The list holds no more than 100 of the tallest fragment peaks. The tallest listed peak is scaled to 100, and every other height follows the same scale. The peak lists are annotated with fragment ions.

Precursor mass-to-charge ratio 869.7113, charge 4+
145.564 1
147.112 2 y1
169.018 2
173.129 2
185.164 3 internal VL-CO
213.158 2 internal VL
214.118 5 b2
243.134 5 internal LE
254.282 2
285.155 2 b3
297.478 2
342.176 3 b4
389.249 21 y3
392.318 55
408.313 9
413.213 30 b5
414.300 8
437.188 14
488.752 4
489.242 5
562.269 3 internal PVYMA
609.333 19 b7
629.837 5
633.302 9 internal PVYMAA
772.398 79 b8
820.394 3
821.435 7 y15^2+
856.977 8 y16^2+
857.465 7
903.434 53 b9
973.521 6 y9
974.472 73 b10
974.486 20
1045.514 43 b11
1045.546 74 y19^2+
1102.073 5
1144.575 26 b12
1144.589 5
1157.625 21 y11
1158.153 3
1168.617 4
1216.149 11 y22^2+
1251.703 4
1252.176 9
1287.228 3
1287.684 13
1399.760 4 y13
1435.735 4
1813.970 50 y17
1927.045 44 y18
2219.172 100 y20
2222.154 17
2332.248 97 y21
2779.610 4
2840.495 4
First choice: [+57.0215]-VGAGAPVYMAAVLEYLTAEILELAGNAARDNKK
Confidence: more likely than not, 75%
Other candidates: other (less likely, 25%)
Precursor neutral mass: 3474.816 Da

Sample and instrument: The sample was sourced from Homo sapiens. The sample: material: kidney glomeruli (laser-microdissected, FFPE biopsy); clinical group: control (time zero kidney transplant). The protease here was trypsin. Mass spectrometer used: Q Exactive.